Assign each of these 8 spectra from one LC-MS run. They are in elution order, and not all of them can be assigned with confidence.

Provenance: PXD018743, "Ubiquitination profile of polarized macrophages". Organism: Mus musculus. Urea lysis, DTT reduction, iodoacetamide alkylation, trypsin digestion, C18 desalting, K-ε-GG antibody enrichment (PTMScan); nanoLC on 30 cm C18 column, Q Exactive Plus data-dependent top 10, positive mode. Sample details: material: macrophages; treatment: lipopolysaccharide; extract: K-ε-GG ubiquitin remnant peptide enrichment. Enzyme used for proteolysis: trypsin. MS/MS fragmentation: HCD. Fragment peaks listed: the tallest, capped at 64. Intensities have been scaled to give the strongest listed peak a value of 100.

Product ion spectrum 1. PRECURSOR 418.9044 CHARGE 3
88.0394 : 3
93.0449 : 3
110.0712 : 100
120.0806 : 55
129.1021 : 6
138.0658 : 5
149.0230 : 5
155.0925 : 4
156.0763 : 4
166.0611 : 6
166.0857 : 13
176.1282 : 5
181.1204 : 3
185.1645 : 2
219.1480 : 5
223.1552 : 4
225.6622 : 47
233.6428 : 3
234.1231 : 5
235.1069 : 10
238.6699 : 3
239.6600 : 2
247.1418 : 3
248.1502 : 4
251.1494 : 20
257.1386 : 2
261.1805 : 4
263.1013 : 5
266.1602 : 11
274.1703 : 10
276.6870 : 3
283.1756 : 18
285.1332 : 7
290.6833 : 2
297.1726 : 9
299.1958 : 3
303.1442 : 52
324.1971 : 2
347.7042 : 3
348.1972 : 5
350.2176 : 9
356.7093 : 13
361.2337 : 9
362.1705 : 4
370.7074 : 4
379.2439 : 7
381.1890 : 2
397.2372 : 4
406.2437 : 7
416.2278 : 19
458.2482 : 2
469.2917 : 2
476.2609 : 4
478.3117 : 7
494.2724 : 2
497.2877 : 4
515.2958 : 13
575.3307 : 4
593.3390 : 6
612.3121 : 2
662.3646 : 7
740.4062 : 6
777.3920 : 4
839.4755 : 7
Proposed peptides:
1) HKLVDFVIHF | 0.99
Fragment ions:
88.0394 : 3 [Imm-D]
93.0449 : 3 [?]
110.0712 : 100 [Imm-H]
120.0806 : 55 [Imm-F]
129.1021 : 6 [?]
138.0658 : 5 [?]
149.0230 : 5 [?]
155.0925 : 4 [?]
156.0763 : 4 [?]
166.0611 : 6 [?]
166.0857 : 13 [y1]
176.1282 : 5 [?]
181.1204 : 3 [b3-H2O++]
185.1645 : 2 [?]
219.1480 : 5 [internal FV-CO]
223.1552 : 4 [internal IH-CO]
225.6622 : 47 [?]
233.6428 : 3 [?]
234.1231 : 5 [?]
235.1069 : 10 [internal DF-CO]
238.6699 : 3 [?]
239.6600 : 2 [b4++]
247.1418 : 3 [internal FV]
248.1502 : 4 [b2-H2O]
251.1494 : 20 [internal IH]
257.1386 : 2 [?]
261.1805 : 4 [?]
263.1013 : 5 [internal DF]
266.1602 : 11 [b2]
274.1703 : 10 [?]
276.6870 : 3 [?]
283.1756 : 18 [?]
285.1332 : 7 [y2-H2O]
290.6833 : 2 [?]
297.1726 : 9 [b5++]
299.1958 : 3 [?]
303.1442 : 52 [y2]
324.1971 : 2 [?]
347.7042 : 3 [?]
348.1972 : 5 [?]
350.2176 : 9 [internal VIH]
356.7093 : 13 [?]
361.2337 : 9 [b3-H2O]
362.1705 : 4 [internal VDF]
370.7074 : 4 [b6++]
379.2439 : 7 [b3]
381.1890 : 2 [?]
397.2372 : 4 [?]
406.2437 : 7 [?]
416.2278 : 19 [y3]
458.2482 : 2 [?]
469.2917 : 2 [?]
476.2609 : 4 [?]
478.3117 : 7 [b4]
494.2724 : 2 [?]
497.2877 : 4 [y4-H2O]
515.2958 : 13 [y4]
575.3307 : 4 [b5-H2O]
593.3390 : 6 [b5]
612.3121 : 2 [?]
662.3646 : 7 [y5]
740.4062 : 6 [b6]
777.3920 : 4 [y6]
839.4755 : 7 [b7]

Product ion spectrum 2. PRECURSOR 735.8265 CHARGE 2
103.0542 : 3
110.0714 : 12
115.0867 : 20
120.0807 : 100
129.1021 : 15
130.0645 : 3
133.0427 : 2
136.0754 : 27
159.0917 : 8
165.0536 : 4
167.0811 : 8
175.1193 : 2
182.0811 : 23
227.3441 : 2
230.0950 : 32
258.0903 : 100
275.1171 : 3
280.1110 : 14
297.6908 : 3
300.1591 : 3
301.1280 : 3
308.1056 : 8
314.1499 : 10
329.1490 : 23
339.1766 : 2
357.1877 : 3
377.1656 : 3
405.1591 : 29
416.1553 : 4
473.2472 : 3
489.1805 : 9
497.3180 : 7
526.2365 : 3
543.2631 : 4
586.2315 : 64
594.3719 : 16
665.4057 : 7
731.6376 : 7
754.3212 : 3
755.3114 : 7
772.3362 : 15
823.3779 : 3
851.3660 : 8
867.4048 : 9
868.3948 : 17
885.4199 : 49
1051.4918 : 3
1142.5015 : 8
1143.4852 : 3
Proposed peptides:
1) K[GG]NWNDIPC[Carbamidomethyl]FY | 0.99
Fragment ions:
103.0542 : 3 [?]
110.0714 : 12 [?]
115.0867 : 20 [?]
120.0807 : 100 [Imm-F]
129.1021 : 15 [?]
130.0645 : 3 [?]
133.0427 : 2 [Imm-C(cam)]
136.0754 : 27 [Imm-Y]
159.0917 : 8 [Imm-W]
165.0536 : 4 [?]
167.0811 : 8 [?]
175.1193 : 2 [?]
182.0811 : 23 [y1]
227.3441 : 2 [?]
230.0950 : 32 [internal PC[Carbamidomethyl]-CO]
258.0903 : 100 [internal PC[Carbamidomethyl]]
275.1171 : 3 [?]
280.1110 : 14 [internal C[Carbamidomethyl]F-CO]
297.6908 : 3 [?]
300.1591 : 3 [?]
301.1280 : 3 [internal NW]
308.1056 : 8 [internal C[Carbamidomethyl]F]
314.1499 : 10 [?]
329.1490 : 23 [y2]
339.1766 : 2 [b2-H2O]
357.1877 : 3 [b2]
377.1656 : 3 [?]
405.1591 : 29 [internal PC[Carbamidomethyl]F]
416.1553 : 4 [internal WND]
473.2472 : 3 [?]
489.1805 : 9 [y3]
497.3180 : 7 [?]
526.2365 : 3 [b3-NH3]
543.2631 : 4 [b3]
586.2315 : 64 [y4]
594.3719 : 16 [?]
665.4057 : 7 [?]
731.6376 : 7 [?]
754.3212 : 3 [b5-H2O]
755.3114 : 7 [b5-NH3]
772.3362 : 15 [b5]
823.3779 : 3 [?]
851.3660 : 8 [?]
867.4048 : 9 [b6-H2O]
868.3948 : 17 [b6-NH3]
885.4199 : 49 [b6]
1051.4918 : 3 [?]
1142.5015 : 8 [b8]
1143.4852 : 3 [?]

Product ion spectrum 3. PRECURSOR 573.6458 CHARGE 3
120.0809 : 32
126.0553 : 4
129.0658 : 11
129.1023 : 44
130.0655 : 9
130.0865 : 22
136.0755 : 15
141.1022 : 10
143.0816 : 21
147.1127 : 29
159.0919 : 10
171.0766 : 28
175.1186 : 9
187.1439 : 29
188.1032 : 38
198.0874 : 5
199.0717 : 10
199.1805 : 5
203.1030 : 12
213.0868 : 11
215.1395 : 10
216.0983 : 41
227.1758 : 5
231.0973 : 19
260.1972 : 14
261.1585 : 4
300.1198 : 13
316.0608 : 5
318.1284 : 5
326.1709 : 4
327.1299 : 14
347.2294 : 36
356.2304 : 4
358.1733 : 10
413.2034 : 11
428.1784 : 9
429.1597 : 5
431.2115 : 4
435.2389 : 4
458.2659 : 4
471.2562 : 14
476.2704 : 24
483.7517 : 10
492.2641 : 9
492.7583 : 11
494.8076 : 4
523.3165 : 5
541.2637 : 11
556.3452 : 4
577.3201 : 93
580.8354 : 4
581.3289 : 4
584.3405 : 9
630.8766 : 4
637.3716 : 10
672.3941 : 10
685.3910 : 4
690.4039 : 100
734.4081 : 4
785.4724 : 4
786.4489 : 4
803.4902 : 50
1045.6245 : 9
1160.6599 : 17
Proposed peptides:
1) NTETLDK[GG]LLTESLK | 0.99
Fragment ions:
120.0809 : 32 [?]
126.0553 : 4 [?]
129.0658 : 11 [?]
129.1023 : 44 [y1-H2O]
130.0655 : 9 [?]
130.0865 : 22 [y1-NH3]
136.0755 : 15 [?]
141.1022 : 10 [?]
143.0816 : 21 [?]
147.1127 : 29 [y1]
159.0919 : 10 [?]
171.0766 : 28 [?]
175.1186 : 9 [?]
187.1439 : 29 [internal TL-CO]
188.1032 : 38 [a2]
198.0874 : 5 [b2-H2O]
199.0717 : 10 [b2-NH3]
199.1805 : 5 [internal LL-CO]
203.1030 : 12 [internal TE-CO]
213.0868 : 11 [internal TE-H2O]
215.1395 : 10 [internal TL]
216.0983 : 41 [b2]
227.1758 : 5 [internal LL]
231.0973 : 19 [internal TE]
260.1972 : 14 [y2]
261.1585 : 4 [?]
300.1198 : 13 [internal TES-H2O]
316.0608 : 5 [?]
318.1284 : 5 [internal TES]
326.1709 : 4 [?]
327.1299 : 14 [b3-H2O]
347.2294 : 36 [y3]
356.2304 : 4 [internal K[GG]L]
358.1733 : 10 [internal DK[GG]]
413.2034 : 11 [?]
428.1784 : 9 [b4-H2O]
429.1597 : 5 [b4-NH3]
431.2115 : 4 [internal LTES]
435.2389 : 4 [?]
458.2659 : 4 [y4-H2O]
471.2562 : 14 [internal LDK[GG]]
476.2704 : 24 [y4]
483.7517 : 10 [?]
492.2641 : 9 [?]
492.7583 : 11 [?]
494.8076 : 4 [?]
523.3165 : 5 [y8++]
541.2637 : 11 [b5-H2O]
556.3452 : 4 [?]
577.3201 : 93 [y5]
580.8354 : 4 [y9++]
581.3289 : 4 [?]
584.3405 : 9 [internal LDK[GG]L]
630.8766 : 4 [?]
637.3716 : 10 [y10++]
672.3941 : 10 [y6-H2O]
685.3910 : 4 [?]
690.4039 : 100 [y6]
734.4081 : 4 [?]
785.4724 : 4 [y7-H2O]
786.4489 : 4 [?]
803.4902 : 50 [y7]
1045.6245 : 9 [y8]
1160.6599 : 17 [y9]

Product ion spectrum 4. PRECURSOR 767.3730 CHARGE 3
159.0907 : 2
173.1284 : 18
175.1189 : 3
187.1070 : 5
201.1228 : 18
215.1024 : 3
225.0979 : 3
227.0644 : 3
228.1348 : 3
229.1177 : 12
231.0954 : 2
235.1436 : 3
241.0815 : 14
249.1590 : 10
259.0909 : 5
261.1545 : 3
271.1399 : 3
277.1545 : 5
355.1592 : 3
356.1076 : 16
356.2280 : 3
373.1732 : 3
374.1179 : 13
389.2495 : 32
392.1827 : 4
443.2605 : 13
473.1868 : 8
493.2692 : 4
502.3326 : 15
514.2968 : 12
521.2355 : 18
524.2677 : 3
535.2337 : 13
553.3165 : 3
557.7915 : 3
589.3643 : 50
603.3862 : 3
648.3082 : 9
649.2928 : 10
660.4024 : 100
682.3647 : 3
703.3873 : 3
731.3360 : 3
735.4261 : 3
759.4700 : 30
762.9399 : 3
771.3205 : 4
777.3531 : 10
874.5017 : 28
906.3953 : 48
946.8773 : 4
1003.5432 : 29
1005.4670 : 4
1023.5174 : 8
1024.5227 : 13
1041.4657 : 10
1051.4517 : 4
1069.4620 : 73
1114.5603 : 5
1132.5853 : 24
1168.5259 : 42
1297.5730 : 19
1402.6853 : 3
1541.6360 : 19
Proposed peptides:
1) YLSHFEEYVEEDVASLK[GG]K | 0.75
2) YLSHFEEYVEEDVASLKK[GG] | 0.25
Fragment ions (best match):
159.0907 : 2 [?]
173.1284 : 18 [internal LS-CO]
175.1189 : 3 [?]
187.1070 : 5 [internal DV-CO]
201.1228 : 18 [internal LS]
215.1024 : 3 [internal DV]
225.0979 : 3 [internal SH]
227.0644 : 3 [?]
228.1348 : 3 [?]
229.1177 : 12 [internal VE]
231.0954 : 2 [internal EE-CO]
235.1436 : 3 [?]
241.0815 : 14 [internal EE-H2O]
249.1590 : 10 [a2]
259.0909 : 5 [internal EE]
261.1545 : 3 [?]
271.1399 : 3 [?]
277.1545 : 5 [b2]
355.1592 : 3 [?]
356.1076 : 16 [internal EED-H2O]
356.2280 : 3 [internal LK[GG]]
373.1732 : 3 [internal DVAS]
374.1179 : 13 [internal EED]
389.2495 : 32 [y2]
392.1827 : 4 [internal EYV]
443.2605 : 13 [internal SLK[GG]]
473.1868 : 8 [internal VEED]
493.2692 : 4 [y8-H2O++]
502.3326 : 15 [y3]
514.2968 : 12 [internal ASLK[GG]]
521.2355 : 18 [?]
524.2677 : 3 [?]
535.2337 : 13 [b8++]
553.3165 : 3 [?]
557.7915 : 3 [y9-H2O++]
589.3643 : 50 [y4]
603.3862 : 3 [?]
648.3082 : 9 [b5]
649.2928 : 10 [b10++]
660.4024 : 100 [y5]
682.3647 : 3 [?]
703.3873 : 3 [?]
731.3360 : 3 [?]
735.4261 : 3 [?]
759.4700 : 30 [y6]
762.9399 : 3 [?]
771.3205 : 4 [b12++]
777.3531 : 10 [b6]
874.5017 : 28 [y7]
906.3953 : 48 [b7]
946.8773 : 4 [?]
1003.5432 : 29 [y8]
1005.4670 : 4 [?]
1023.5174 : 8 [?]
1024.5227 : 13 [?]
1041.4657 : 10 [a8]
1051.4517 : 4 [b8-H2O]
1069.4620 : 73 [b8]
1114.5603 : 5 [y9-H2O]
1132.5853 : 24 [y9]
1168.5259 : 42 [b9]
1297.5730 : 19 [b10]
1402.6853 : 3 [?]
1541.6360 : 19 [b12]

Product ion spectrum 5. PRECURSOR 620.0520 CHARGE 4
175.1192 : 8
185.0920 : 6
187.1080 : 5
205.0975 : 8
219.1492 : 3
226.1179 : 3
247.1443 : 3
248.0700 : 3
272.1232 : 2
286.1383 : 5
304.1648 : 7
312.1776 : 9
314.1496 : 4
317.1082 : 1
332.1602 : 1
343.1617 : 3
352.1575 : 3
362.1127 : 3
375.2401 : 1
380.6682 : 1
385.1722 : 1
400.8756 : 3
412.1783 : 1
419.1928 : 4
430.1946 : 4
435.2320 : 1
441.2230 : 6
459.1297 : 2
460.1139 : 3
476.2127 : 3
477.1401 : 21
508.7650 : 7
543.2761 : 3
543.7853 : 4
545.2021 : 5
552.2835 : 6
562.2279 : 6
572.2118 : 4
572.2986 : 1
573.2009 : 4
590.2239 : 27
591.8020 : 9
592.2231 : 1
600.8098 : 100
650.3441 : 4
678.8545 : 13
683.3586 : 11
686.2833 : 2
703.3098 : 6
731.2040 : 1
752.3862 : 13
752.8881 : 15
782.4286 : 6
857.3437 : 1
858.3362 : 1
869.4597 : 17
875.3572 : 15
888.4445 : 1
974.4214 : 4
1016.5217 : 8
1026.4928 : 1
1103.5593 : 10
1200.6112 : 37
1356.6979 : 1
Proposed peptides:
1) C[Carbamidomethyl]SNDLLGDVFGVPSFSVK[GG]EHR | 0.99
Fragment ions:
175.1192 : 8 [y1]
185.0920 : 6 [internal PS]
187.1080 : 5 [internal SV]
205.0975 : 8 [internal FG]
219.1492 : 3 [internal VF-CO]
226.1179 : 3 [?]
247.1443 : 3 [internal VF]
248.0700 : 3 [b2]
272.1232 : 2 [internal GDV]
286.1383 : 5 [internal LGD]
304.1648 : 7 [internal VFG]
312.1776 : 9 [y2]
314.1496 : 4 [internal PSF-H2O]
317.1082 : 1 [internal SND]
332.1602 : 1 [internal PSF]
343.1617 : 3 [internal NDL]
352.1575 : 3 [?]
362.1127 : 3 [b3]
375.2401 : 1 [?]
380.6682 : 1 [?]
385.1722 : 1 [?]
400.8756 : 3 [y9+++]
412.1783 : 1 [?]
419.1928 : 4 [internal GDVF]
430.1946 : 4 [internal SNDL]
435.2320 : 1 [y6++]
441.2230 : 6 [y3]
459.1297 : 2 [b4-H2O]
460.1139 : 3 [b4-NH3]
476.2127 : 3 [?]
477.1401 : 21 [b4]
508.7650 : 7 [y7++]
543.2761 : 3 [y8-H2O++]
543.7853 : 4 [?]
545.2021 : 5 [?]
552.2835 : 6 [y8++]
562.2279 : 6 [a5]
572.2118 : 4 [b5-H2O]
572.2986 : 1 [?]
573.2009 : 4 [b5-NH3]
590.2239 : 27 [b5]
591.8020 : 9 [y9-H2O++]
592.2231 : 1 [?]
600.8098 : 100 [y9++]
650.3441 : 4 [y10++]
678.8545 : 13 [y11++]
683.3586 : 11 [y4]
686.2833 : 2 [b6-NH3]
703.3098 : 6 [b6]
731.2040 : 1 [?]
752.3862 : 13 [y12++]
752.8881 : 15 [y12++ isotope]
782.4286 : 6 [y5]
857.3437 : 1 [b8-H2O]
858.3362 : 1 [b8-NH3]
869.4597 : 17 [y6]
875.3572 : 15 [b8]
888.4445 : 1 [?]
974.4214 : 4 [b9]
1016.5217 : 8 [y7]
1026.4928 : 1 [?]
1103.5593 : 10 [y8]
1200.6112 : 37 [y9]
1356.6979 : 1 [y11]

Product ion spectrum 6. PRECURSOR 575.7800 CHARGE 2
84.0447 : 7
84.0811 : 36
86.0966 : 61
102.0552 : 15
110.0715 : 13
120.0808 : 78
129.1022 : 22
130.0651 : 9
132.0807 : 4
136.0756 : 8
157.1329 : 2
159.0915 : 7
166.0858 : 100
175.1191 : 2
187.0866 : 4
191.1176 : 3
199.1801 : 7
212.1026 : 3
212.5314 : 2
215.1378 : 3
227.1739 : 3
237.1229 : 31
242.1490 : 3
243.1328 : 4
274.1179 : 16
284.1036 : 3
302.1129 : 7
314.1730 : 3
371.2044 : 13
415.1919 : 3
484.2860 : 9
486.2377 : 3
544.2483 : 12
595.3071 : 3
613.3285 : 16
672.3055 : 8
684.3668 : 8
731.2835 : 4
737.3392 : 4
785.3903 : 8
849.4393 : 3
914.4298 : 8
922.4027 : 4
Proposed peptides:
1) DWK[GG]GALEAF | 0.99
Fragment ions:
84.0447 : 7 [Imm-E-H2O]
84.0811 : 36 [?]
86.0966 : 61 [Imm-L/I]
102.0552 : 15 [Imm-E]
110.0715 : 13 [?]
120.0808 : 78 [Imm-F]
129.1022 : 22 [?]
130.0651 : 9 [?]
132.0807 : 4 [?]
136.0756 : 8 [?]
157.1329 : 2 [?]
159.0915 : 7 [Imm-W]
166.0858 : 100 [y1]
175.1191 : 2 [?]
187.0866 : 4 [?]
191.1176 : 3 [?]
199.1801 : 7 [?]
212.1026 : 3 [?]
212.5314 : 2 [?]
215.1378 : 3 [internal LE-CO]
227.1739 : 3 [?]
237.1229 : 31 [y2]
242.1490 : 3 [internal GAL]
243.1328 : 4 [internal LE]
274.1179 : 16 [a2]
284.1036 : 3 [b2-H2O]
302.1129 : 7 [b2]
314.1730 : 3 [?]
371.2044 : 13 [internal K[GG]GA]
415.1919 : 3 [?]
484.2860 : 9 [internal K[GG]GAL]
486.2377 : 3 [?]
544.2483 : 12 [b3]
595.3071 : 3 [?]
613.3285 : 16 [?]
672.3055 : 8 [b5]
684.3668 : 8 [?]
731.2835 : 4 [?]
737.3392 : 4 [?]
785.3903 : 8 [b6]
849.4393 : 3 [y7]
914.4298 : 8 [b7]
922.4027 : 4 [?]

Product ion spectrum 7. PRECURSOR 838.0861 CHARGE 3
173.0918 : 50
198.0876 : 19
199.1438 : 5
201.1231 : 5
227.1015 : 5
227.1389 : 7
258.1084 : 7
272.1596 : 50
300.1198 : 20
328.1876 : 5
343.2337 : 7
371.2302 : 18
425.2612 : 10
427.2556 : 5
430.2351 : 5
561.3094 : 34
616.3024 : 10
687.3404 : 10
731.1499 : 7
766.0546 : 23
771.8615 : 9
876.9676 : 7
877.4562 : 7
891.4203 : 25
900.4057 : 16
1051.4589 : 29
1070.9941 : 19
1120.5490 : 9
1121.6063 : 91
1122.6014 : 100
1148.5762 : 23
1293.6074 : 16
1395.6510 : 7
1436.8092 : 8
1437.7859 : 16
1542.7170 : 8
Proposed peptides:
1) TAVVIDLGEAFTK[GG]C[Carbamidomethyl]GFAGETGPR via the M+2 peak | 0.90
Fragment ions:
173.0918 : 50 [b2]
198.0876 : 19 [?]
199.1438 : 5 [?]
201.1231 : 5 [?]
227.1015 : 5 [?]
227.1389 : 7 [?]
258.1084 : 7 [internal GEA]
272.1596 : 50 [b3]
300.1198 : 20 [?]
328.1876 : 5 [internal VID]
343.2337 : 7 [a4]
371.2302 : 18 [b4]
425.2612 : 10 [?]
427.2556 : 5 [internal VVID]
430.2351 : 5 [y4]
561.3094 : 34 [?]
616.3024 : 10 [y6]
687.3404 : 10 [y7]
731.1499 : 7 [?]
766.0546 : 23 [?]
771.8615 : 9 [?]
876.9676 : 7 [?]
877.4562 : 7 [?]
891.4203 : 25 [y9]
900.4057 : 16 [?]
1051.4589 : 29 [y10]
1070.9941 : 19 [?]
1120.5490 : 9 [?]
1121.6063 : 91 [?]
1122.6014 : 100 [?]
1148.5762 : 23 [?]
1293.6074 : 16 [y11]
1395.6510 : 7 [?]
1436.8092 : 8 [?]
1437.7859 : 16 [?]
1542.7170 : 8 [?]

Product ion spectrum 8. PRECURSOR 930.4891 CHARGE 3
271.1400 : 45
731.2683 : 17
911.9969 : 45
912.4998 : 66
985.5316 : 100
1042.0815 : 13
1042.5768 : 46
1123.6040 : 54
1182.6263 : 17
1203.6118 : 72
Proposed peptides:
1) VNGLC[Carbamidomethyl]YLFGSNLLRPPQQFPEALR | 0.90
Fragment ions:
271.1400 : 45 [b3]
731.2683 : 17 [?]
911.9969 : 45 [y16++]
912.4998 : 66 [y16++ isotope]
985.5316 : 100 [y17++]
1042.0815 : 13 [y18++]
1042.5768 : 46 [?]
1123.6040 : 54 [y19++]
1182.6263 : 17 [y10]
1203.6118 : 72 [y20++]